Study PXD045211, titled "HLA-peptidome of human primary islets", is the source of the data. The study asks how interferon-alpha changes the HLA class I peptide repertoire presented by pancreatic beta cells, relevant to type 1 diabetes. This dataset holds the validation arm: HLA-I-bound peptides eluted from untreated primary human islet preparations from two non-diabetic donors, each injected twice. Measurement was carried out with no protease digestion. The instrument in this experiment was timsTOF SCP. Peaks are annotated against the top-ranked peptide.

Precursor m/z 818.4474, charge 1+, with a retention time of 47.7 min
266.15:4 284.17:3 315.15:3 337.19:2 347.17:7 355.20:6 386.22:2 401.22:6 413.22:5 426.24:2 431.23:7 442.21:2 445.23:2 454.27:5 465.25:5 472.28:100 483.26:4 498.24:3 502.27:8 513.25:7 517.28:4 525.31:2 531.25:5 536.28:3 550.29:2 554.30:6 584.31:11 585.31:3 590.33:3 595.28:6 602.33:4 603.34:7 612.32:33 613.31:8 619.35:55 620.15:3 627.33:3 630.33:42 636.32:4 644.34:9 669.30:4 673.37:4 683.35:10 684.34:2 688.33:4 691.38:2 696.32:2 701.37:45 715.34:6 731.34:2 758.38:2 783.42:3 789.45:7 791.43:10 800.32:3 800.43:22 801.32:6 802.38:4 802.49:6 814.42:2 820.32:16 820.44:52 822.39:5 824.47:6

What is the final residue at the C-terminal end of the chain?
V, valine.

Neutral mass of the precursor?
M = (m/z − 1.00728) × 1 = 817.440 Da.

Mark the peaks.
266.15 is internal PSV-H2O, 284.17 is internal PSV, 347.17 is b3, 355.20 is internal PSVA, 431.23 is internal FPSV, 454.27 is y5-H2O, 472.28 is y5, 513.25 is b5-H2O, 531.25 is b5, 602.33 is a6, 612.32 is b6-H2O, 613.31 is b6-NH3, 619.35 is y6, 630.33 is b6, 673.37 is a7, 683.35 is b7-H2O, 684.34 is b7-NH3, 701.37 is b7, 800.43 is precursor-H2O

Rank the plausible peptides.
{"AQFPSVAV": "firm, 99%"}

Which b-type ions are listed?
b3, b5, b6 and b7.

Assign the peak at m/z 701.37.
The ion at m/z 701.37 is b7, corresponding to the first 7 residues (AQFPSVA), charge 1+.